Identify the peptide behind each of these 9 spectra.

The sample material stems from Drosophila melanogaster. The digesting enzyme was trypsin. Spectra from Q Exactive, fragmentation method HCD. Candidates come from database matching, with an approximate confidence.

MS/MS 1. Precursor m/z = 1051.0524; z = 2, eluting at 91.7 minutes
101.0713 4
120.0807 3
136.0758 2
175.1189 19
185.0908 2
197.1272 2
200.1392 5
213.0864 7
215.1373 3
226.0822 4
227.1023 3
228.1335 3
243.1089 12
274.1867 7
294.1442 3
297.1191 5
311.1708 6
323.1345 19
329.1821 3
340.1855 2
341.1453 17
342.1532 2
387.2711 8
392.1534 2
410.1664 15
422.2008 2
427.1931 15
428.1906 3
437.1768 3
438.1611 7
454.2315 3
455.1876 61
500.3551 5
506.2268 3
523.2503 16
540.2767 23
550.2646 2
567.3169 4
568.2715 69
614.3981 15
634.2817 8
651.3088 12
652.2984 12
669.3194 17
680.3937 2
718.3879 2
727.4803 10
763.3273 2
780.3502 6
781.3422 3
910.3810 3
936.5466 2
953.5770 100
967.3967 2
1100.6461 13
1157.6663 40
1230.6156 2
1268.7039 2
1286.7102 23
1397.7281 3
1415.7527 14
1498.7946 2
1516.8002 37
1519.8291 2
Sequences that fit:
1) QTQNITEEGFPEINLLVR, 0.99
Source protein: FACT complex subunit spt16 (dre4, Q8IRG6)
Peaks accounted for: a1 101.0713, imm F 120.0807, y1 175.1189, IT-H2O internal 197.1272, NI-CO internal 200.1392, b2-NH3 213.0864, IT internal 215.1373, PE internal 227.1023, NI internal 228.1335, QN internal 243.1089, y2 274.1867, NIT-H2O internal 311.1708, NIT internal 329.1821, PEI internal 340.1855, b3-NH3 341.1453, y3 387.2711, PEIN internal 454.2315, b4-NH3 455.1876, y4 500.3551, PEINL internal 567.3169, b5-NH3 568.2715, y5 614.3981, b6-NH3 669.3194, PEINLL internal 680.3937, y6 727.4803, y8-NH3 936.5466, y8 953.5770, y9 1100.6461, y10 1157.6663, y11-H2O 1268.7039, y11 1286.7102, y12 1415.7527, y13-H2O 1498.7946, y13 1516.8002

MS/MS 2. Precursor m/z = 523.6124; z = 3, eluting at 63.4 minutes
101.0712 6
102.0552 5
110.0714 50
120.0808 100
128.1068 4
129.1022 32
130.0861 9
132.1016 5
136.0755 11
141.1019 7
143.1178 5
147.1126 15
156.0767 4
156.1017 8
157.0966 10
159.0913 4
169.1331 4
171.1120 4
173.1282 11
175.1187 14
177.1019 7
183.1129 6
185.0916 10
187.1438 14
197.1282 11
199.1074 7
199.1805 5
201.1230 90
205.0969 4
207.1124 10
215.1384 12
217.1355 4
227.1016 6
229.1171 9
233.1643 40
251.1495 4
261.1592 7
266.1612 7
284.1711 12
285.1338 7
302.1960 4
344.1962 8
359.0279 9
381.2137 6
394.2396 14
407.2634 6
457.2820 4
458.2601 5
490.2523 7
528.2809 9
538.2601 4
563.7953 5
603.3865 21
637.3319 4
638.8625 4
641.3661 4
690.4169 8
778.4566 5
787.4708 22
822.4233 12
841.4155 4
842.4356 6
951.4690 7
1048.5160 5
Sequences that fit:
1) DITLFHAM(+15.99)NILHK, 0.90
Source protein: Metastasis-associated protein MTA3 (MTA1-like, A0A0B4KG70)
Peaks accounted for: imm H 110.0714, imm F 120.0808, y1-H2O 129.1022, y1-NH3 130.0861, y1 147.1126, a2 201.1230, b2 229.1171, y2-H2O 266.1612, y2 284.1711, y8-CH4SO^2+ 458.2601, y8^2+ 490.2523, y9^2+ 563.7953, y7-CH4SO 778.4566

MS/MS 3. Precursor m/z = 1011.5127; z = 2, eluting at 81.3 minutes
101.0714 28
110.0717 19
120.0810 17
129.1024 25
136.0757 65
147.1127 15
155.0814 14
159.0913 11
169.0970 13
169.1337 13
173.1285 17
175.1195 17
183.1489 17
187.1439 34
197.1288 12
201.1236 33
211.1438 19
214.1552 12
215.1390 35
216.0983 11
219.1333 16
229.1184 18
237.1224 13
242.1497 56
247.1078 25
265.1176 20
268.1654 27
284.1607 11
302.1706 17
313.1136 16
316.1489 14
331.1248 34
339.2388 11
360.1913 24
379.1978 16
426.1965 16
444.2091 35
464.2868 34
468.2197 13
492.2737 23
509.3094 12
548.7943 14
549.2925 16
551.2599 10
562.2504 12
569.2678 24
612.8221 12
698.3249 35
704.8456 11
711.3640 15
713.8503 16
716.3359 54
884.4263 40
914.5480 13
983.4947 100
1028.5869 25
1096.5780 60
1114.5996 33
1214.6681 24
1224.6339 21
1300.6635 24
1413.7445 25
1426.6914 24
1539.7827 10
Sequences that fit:
1) SLTYDDLWNSAQLQLVR, 0.90
Peaks accounted for: imm Q 101.0714, imm Y 136.0757, imm W 159.0913, a2 173.1285, y1 175.1195, b2 201.1236, b3-H2O 284.1607, b3 302.1706, b5-H2O 562.2504, y8 914.5480, y9 1028.5869, y10 1214.6681, y13-H2O 1539.7827

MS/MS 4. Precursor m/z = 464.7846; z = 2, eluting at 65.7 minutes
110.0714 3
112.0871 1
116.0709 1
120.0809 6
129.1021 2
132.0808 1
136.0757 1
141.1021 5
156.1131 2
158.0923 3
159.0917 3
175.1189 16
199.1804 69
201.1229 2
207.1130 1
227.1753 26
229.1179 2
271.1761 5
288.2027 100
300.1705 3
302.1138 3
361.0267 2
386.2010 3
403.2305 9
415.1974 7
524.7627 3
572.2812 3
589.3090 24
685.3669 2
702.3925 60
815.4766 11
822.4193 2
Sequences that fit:
1) IIIWDIR, 0.98
Peaks accounted for: imm R-NH3 112.0871, y1-NH3 158.0923, imm W 159.0917, y1 175.1189, a2 199.1804, DI-CO internal 201.1229, b2 227.1753, DI internal 229.1179, y2-NH3 271.1761, y2 288.2027, IW internal 300.1705, WD internal 302.1138, y3-NH3 386.2010, y3 403.2305, IWD internal 415.1974, y4-NH3 572.2812, y4 589.3090, y5-NH3 685.3669, y5 702.3925, y6 815.4766

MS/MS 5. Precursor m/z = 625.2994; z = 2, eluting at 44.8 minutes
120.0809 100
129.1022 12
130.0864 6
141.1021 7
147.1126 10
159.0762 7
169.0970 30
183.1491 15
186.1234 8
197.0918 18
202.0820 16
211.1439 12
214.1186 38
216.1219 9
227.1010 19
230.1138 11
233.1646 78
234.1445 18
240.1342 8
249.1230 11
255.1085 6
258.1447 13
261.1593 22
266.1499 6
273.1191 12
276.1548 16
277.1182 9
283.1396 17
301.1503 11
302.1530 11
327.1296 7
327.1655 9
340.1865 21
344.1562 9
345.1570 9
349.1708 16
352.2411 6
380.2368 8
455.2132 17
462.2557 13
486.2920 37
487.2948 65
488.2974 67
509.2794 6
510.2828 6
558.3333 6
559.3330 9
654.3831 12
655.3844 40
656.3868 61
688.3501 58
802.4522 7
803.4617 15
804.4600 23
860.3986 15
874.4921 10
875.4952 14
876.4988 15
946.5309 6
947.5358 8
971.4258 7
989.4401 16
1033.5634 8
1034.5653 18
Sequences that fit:
1) LFEGDPEIDSK, 0.99
Source protein: Nuclear migration protein nudC (Dmel\CG31251, Q8IN95)
Peaks accounted for: imm F 120.0809, y1-H2O 129.1022, y1-NH3 130.0864, y1 147.1126, a2 233.1646, y2 234.1445, b2 261.1593, PEI internal 340.1865, y3 349.1708, DPEI internal 455.2132, y4 462.2557, y6 688.3501, y8 860.3986, y9-H2O 971.4258, y9 989.4401

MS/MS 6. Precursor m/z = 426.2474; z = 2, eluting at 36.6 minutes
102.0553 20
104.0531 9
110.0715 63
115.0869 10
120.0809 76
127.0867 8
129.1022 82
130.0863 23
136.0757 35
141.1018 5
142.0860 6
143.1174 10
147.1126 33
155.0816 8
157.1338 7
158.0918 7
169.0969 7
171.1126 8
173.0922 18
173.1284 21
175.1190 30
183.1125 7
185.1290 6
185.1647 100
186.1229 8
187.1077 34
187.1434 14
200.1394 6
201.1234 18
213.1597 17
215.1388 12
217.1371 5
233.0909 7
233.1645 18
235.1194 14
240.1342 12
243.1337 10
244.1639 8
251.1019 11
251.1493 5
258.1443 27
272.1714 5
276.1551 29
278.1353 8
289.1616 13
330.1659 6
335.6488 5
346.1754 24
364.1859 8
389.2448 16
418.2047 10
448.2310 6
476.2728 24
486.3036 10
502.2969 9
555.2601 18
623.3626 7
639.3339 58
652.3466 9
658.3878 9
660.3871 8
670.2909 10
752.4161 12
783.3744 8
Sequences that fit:
1) VIYSLEK, 0.90
2) LVYSIEK, 0.05
Another sequence also explains some of the peaks.
Source protein: P24-related-1, isoform A (p24-1, Q9VYT6)
Peaks accounted for for the first candidate: imm E 102.0553, y1-H2O 129.1022, y1-NH3 130.0863, imm Y 136.0757, y1 147.1126, a2 185.1647, b2 213.1597, y2-H2O 258.1443, y2 276.1551, SLE internal 330.1659, IYS-H2O internal 346.1754, IYS internal 364.1859, y4 476.2728, y5 639.3339, y6 752.4161

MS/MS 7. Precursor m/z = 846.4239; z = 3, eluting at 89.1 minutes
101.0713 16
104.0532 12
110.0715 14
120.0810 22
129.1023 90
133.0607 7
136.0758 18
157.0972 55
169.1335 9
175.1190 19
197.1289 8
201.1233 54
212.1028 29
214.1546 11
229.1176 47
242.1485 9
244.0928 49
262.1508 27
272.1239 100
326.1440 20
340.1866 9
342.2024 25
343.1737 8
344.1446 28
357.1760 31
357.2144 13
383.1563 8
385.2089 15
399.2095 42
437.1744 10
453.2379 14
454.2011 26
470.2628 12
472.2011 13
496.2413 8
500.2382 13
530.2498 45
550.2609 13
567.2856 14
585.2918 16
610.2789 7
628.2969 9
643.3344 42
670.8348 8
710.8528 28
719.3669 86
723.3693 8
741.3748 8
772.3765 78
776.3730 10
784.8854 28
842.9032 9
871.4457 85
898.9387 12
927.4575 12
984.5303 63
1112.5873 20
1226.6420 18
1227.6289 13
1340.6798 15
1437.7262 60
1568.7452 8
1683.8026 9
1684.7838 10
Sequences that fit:
1) GVDLDQLLDMPNNQLVELMHSR, 0.99
Source protein: 40S ribosomal protein S15 (RpS15, Q7JZW2)
Peaks accounted for: imm Q 101.0713, imm M 104.0532, imm H 110.0715, a2 129.1023, b2 157.0972, y1 175.1190, DL-CO internal 201.1233, PN internal 212.1028, QL-CO internal 214.1546, DL internal 229.1176, QL internal 242.1485, DQ internal 244.0928, y2 262.1508, b3 272.1239, PNN internal 326.1440, LLD internal 342.2024, DLD internal 344.1446, LDQ internal 357.1760, a4 357.2144, b4 385.2089, y3 399.2095, PNNQ internal 454.2011, LDQL internal 470.2628, DLDQ internal 472.2011, b5 500.2382, y4 530.2498, PNNQL internal 567.2856, b6-H2O 610.2789, b6 628.2969, y5 643.3344, y11^2+ 670.8348, y12-NH3^2+ 710.8528, y12^2+ 719.3669, b7-H2O 723.3693, b7 741.3748, y6 772.3765, y13-NH3^2+ 776.3730, y13^2+ 784.8854, y7 871.4457, y15^2+ 898.9387, y8 984.5303, y9 1112.5873, y10 1226.6420, y11 1340.6798, y12 1437.7262, y14 1683.8026

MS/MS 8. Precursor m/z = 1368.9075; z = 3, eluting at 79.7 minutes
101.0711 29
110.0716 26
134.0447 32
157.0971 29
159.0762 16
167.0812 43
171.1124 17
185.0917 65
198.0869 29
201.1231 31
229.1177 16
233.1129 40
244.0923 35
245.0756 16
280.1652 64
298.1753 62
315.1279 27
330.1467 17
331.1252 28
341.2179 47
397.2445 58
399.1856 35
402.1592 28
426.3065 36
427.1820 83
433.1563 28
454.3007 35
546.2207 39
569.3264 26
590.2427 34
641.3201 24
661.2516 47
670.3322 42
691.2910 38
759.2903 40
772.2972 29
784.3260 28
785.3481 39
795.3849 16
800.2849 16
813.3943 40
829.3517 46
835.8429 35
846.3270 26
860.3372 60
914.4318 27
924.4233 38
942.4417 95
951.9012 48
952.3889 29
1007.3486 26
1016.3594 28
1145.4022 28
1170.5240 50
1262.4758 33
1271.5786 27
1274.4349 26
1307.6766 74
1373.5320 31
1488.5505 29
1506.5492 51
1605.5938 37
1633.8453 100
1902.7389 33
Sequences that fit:
1) LGLGIDEDEPMTTDDAQSAGDAPSLVEDTEDASHMEEVD, 0.90
Source protein: Heat shock protein 83 (Hsp83, P02828)
Peaks accounted for: imm Q 101.0711, imm H 110.0716, y1 134.0447, b2 171.1124, y2 233.1129, AGD internal 244.0923, PSL-H2O internal 280.1652, PSL internal 298.1753, DAQ internal 315.1279, PMT internal 330.1467, SAGD internal 331.1252, b4 341.2179, PSLV internal 397.2445, DAQS internal 402.1592, a5 426.3065, TTDD internal 433.1563, b5 454.3007, PMTTD internal 546.2207, b6 569.3264, PMTTDD internal 661.2516, y6 759.2903, b8-H2O 795.3849, b8 813.3943, y7 846.3270, b9-H2O 924.4233, b9 942.4417, y17^2+ 951.9012, b11 1170.5240, y11 1262.4758, b12 1271.5786, y13-H2O 1488.5505, y13 1506.5492, y36-NH3^2+ 1902.7389

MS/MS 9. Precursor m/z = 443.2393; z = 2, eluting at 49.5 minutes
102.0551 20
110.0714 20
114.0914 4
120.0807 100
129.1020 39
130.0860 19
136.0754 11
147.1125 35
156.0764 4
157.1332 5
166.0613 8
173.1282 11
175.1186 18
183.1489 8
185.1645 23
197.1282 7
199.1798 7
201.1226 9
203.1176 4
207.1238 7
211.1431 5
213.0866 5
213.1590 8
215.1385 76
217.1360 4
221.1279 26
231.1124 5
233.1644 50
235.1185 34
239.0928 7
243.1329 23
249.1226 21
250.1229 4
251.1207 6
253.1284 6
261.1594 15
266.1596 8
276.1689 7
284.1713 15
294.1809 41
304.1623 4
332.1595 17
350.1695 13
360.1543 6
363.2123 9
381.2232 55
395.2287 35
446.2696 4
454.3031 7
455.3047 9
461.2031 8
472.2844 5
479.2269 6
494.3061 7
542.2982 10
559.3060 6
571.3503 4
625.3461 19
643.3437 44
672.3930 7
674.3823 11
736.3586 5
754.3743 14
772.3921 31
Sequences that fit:
1) LETFTFK, 0.99
Source protein: Kinesin-like kinetochore motor protein CENP-meta (cmet, Q9NCG0)
Peaks accounted for: imm E 102.0551, imm F 120.0807, y1-H2O 129.1020, y1-NH3 130.0860, y1 147.1125, a2 215.1385, TF-CO internal 221.1279, TF-H2O internal 231.1124, b2 243.1329, TF internal 249.1226, y2-H2O 276.1689, y2 294.1809, TFT-H2O internal 332.1595, TFT internal 350.1695, y3 395.2287, y4 542.2982, y5 643.3437, y6-H2O 754.3743, y6 772.3921